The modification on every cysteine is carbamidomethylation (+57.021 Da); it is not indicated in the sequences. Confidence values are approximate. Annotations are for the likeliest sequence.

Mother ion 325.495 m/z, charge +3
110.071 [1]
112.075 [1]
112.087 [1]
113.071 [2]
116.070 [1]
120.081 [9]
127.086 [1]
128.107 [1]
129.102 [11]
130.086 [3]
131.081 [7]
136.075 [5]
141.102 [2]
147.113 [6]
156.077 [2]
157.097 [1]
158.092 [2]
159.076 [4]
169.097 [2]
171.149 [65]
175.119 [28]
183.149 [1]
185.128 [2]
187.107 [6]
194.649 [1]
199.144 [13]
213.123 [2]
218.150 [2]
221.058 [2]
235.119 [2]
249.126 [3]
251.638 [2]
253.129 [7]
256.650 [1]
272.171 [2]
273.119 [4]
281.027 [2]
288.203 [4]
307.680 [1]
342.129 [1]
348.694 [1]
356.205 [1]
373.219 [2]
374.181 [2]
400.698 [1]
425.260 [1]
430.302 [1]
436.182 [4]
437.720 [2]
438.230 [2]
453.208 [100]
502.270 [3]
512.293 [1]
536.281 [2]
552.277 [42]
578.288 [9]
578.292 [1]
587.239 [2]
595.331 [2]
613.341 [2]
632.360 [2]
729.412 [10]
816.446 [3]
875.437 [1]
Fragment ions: 110.071 = imm. H, 112.087 = imm. R-NH3, 158.092 = y1-NH3, 175.119 = y1, 187.107 = a2, 256.650 = y4^2, 288.203 = y2, 425.260 = y3, 512.293 = y4, 595.331 = y5-H2O, 613.341 = y5
Peptide: DVM[Oxidation]TSHIR - 90%
Modifications: oxidation on M3
Chemical formula: C39H67N13O14S
Calculated monoisotopic mass: 973.4651 Da
Backbone bonds with an ion: 5 of 7
Precursor neutral mass: 973.463 Da

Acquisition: Organism: Nicotiana benthamiana. The study isolates plant Cajal bodies from Nicotiana benthamiana leaves by fluorescence-activated nuclei and particle sorting of coilin-GFP-labelled particles and profiles them by label-free proteomics against nuclear input and negative-control samples. TurboID proximity labelling with Cajal body proteins as baits, against free TurboID, complements the isolated proteome. The deposited runs are search-engine peak list partitions, each pooling spectra from all samples of one experiment. Digestion: trypsin. The software merged each recognised isotope cluster into one peak at charge 1.